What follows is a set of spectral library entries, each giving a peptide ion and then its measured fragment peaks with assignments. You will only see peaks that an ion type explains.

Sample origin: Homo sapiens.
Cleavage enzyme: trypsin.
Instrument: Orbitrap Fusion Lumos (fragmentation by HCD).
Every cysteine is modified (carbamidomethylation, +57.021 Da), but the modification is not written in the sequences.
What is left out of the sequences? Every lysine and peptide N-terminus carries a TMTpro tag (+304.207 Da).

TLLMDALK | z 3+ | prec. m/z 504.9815
	451.320|100.0 <y1>
	519.346|58.6 <b2>
	564.404|33.5 <y2>
	632.430|80.8 <b3>
	878.497|37.2 <b5>
How sure: 90%

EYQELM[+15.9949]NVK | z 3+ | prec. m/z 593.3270
	136.076|8.1 <immonium Y>
	261.127|3.3 <internal LM[+15.9949]>
	262.086|9.0 <internal M[+15.9949]N>
	292.129|3.5 <internal YQ>
	305.214|6.8 <tag ion>
	361.154|3.3 <internal M[+15.9949]NV>
	375.170|3.1 <internal LM[+15.9949]N>
	397.724|4.1 <y4-NH3++>
	406.263|2.5 <a1>
	434.258|31.8 <b1>
	451.321|100.0 <y1>
	550.389|22.3 <y2>
	569.326|3.6 <a2>
	579.311|3.5 <b2-H2O>
	597.321|36.0 <b2>
	647.406|8.6 <y3-NH3>
	664.432|32.1 <y3>
	697.385|3.8 <a3>
	725.379|39.0 <b3>
	747.469|10.1 <y4-CH4SO>
	794.440|4.2 <y4-NH3>
	811.465|8.3 <y4>
	826.427|10.3 <a4>
	837.396|4.3 <b4-NH3>
	854.422|97.0 <b4>
	939.511|3.6 <a5>
	949.496|4.4 <b5-H2O>
	950.484|2.6 <b5-NH3>
	967.506|23.2 <b5>
	1114.540|3.1 <b6>
How sure: 99%

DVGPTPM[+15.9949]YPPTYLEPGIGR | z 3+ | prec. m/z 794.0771
	136.076|32.8 <immonium Y>
	171.113|8.1 <internal GI>
	175.119|10.3 <y1>
	181.097|20.6 <internal PT-H2O>
	199.108|8.1 <internal PT>
	232.140|11.2 <y2>
	245.095|80.5 <internal PM[+15.9949]>
	278.150|7.6 <internal PTP-H2O>
	296.160|8.2 <internal PTP>
	408.159|18.6 <internal PM[+15.9949]Y>
	420.242|41.7 <b1>
	482.272|8.9 <y5-NH3>
	499.299|94.6 <y5>
	519.310|35.4 <b2>
	551.798|12.2 <y10++>
	572.307|7.6 <internal PPTYL>
	576.332|72.3 <b3>
	600.325|56.9 <y11++>
	600.826|81.5 <y11++ M+1>
	628.342|17.5 <y6>
	701.351|11.0 <internal PPTYLE>
	741.425|18.0 <y7>
	746.437|22.9 <a5>
	756.421|32.3 <b5-H2O>
	774.432|100.0 <b5>
	904.488|20.5 <y8>
	905.492|22.3 <y8 M+1>
	954.521|13.2 <b7-CH4SO>
	1005.536|17.4 <y9>
	1006.538|18.0 <y9 M+1>
	1018.521|20.7 <b7>
	1102.588|70.8 <y10>
	1103.591|90.6 <y10 M+1>
	1117.582|6.9 <b8-CH4SO>
	1118.589|8.2 <b8-CH4SO M+1>
	1153.588|7.8 <a8>
	1181.586|10.5 <b8>
	1182.596|12.0 <b8 M+1>
	1199.640|100.0 <y11>
	1362.705|16.9 <y12>
	1363.706|26.3 <y12 M+1>
How sure: 99%

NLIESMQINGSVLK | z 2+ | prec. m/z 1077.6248
	305.214|29.1 <tag ion>
	391.262|10.1 <a1>
	419.257|44.4 <b1>
	451.320|100.0 <y1>
	504.346|14.1 <a2>
	532.341|58.2 <b2>
	564.404|57.6 <y2>
	645.425|51.3 <b3>
	663.473|29.7 <y3>
	750.504|13.6 <y4>
	774.468|42.6 <b4>
	807.526|42.6 <y5>
	843.489|9.3 <b5-H2O>
	861.500|41.2 <b5>
	921.568|59.1 <y6>
	974.530|10.3 <b6-H2O>
	992.540|29.6 <b6>
	1034.652|27.9 <y7>
	1068.621|9.5 <p-H2O++>
	1069.112|24.8 <p-NH3++>
	1120.598|84.2 <b7>
	1145.686|9.2 <y8-NH3>
	1162.710|14.8 <y8>
	1233.683|42.7 <b8>
	1293.749|14.7 <y9>
	1347.724|25.6 <b9>
	1380.787|16.0 <y10>
	1404.755|10.2 <b10>
	1491.783|19.6 <b11>
	1509.821|20.4 <y11>
	1572.838|12.5 <b12-H2O>
	1590.840|9.9 <b12>
	1622.901|9.9 <y12>
	1703.932|17.2 <b13>
How sure: 99%

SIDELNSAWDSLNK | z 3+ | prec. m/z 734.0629
	159.092|60.4 <immonium W>
	305.214|14.1 <tag ion>
	392.246|7.7 <b1>
	451.320|43.2 <y1>
	505.330|14.1 <b2>
	548.336|10.4 <y2-NH3>
	565.363|94.6 <y2>
	620.357|27.4 <b3>
	660.840|7.6 <y9-H2O++>
	678.446|21.5 <y3>
	749.399|100.0 <b4>
	765.478|35.4 <y4>
	862.484|65.0 <b5>
	880.505|34.2 <y5>
	976.525|28.6 <b6>
	1045.546|12.5 <b7-H2O>
	1063.557|18.3 <b7>
	1066.583|15.4 <y6>
	1106.599|7.7 <a8>
	1116.583|24.3 <b8-H2O>
	1134.593|35.3 <b8>
How sure: 99%